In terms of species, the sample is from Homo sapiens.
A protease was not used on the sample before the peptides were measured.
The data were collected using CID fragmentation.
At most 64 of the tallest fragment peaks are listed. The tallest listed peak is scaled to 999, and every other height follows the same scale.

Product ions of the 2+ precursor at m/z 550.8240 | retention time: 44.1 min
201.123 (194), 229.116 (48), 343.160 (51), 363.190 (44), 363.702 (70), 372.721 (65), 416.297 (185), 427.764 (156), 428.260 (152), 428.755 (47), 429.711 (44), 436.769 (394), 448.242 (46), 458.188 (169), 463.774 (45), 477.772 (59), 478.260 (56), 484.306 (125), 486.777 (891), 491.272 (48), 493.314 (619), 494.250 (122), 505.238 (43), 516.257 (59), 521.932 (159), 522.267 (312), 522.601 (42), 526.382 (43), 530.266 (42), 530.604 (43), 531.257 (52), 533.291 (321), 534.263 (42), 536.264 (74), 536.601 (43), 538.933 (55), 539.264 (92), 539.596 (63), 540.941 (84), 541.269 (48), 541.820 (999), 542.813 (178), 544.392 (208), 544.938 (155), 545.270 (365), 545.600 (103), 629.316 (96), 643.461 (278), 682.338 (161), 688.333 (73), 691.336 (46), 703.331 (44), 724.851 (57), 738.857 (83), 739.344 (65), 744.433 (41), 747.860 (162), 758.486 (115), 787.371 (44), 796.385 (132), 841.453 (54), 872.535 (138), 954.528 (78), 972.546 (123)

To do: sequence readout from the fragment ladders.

Precursor at m/z 550.8240 and 2+, hence neutral mass 1099.633 Da.

y ions read from the C-terminal end; the starting point is water plus a proton (19.018):
y? 416.297: +397.279 = an unresolved gap
y? 544.392: +128.095 = K
y? 643.461: +99.069 = V
y? 758.486: +115.025 = D
y? 872.535: +114.049 = N
From the last y ion to the intact peptide (MH+): 228.11 = a gap that fits D + L/I, or E + V, or M + P, or N + N (order open)

Stepping through the b ions from the N-terminus, beginning from a proton (1.007):
b2 229.116: +228.109 = a gap that fits D + L/I, or E + V, or M + P (order open)
b3 343.160: +114.044 = N
b4 458.188: +115.028 = D
b? 841.453: +383.265 = an unresolved gap
b? 954.528: +113.075 = L/I
Gap from the last b ion to MH+ - H2O: 128.10 = K

b 841.453 plus y 416.297 differs from the neutral mass plus two protons by 156.10 = R

Putting the steps together: [228.109]NDVKRLK. This is not a full sequence. L stands for leucine or isoleucine, which have the same mass.

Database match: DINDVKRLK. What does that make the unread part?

228.109: DI, 228.111 by calculation
Peptide mass: 1099.635 Da (calculated).

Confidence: 99%
Matched peaks:
- a2, 201.123
- b2, 229.116
- b3, 343.160
- y3, 416.297
- y7-H2O++, 427.764
- y7-NH3++, 428.260
- y7++, 436.769
- b4, 458.188
- b8++, 477.772
- y8-H2O++, 484.306
- y8++, 493.314
- y4-H2O, 526.382
- precursor-H2O++, 541.820
- y4, 544.392
- y5, 643.461
- y6, 758.486
- b7, 841.453
- y7, 872.535
- b8, 954.528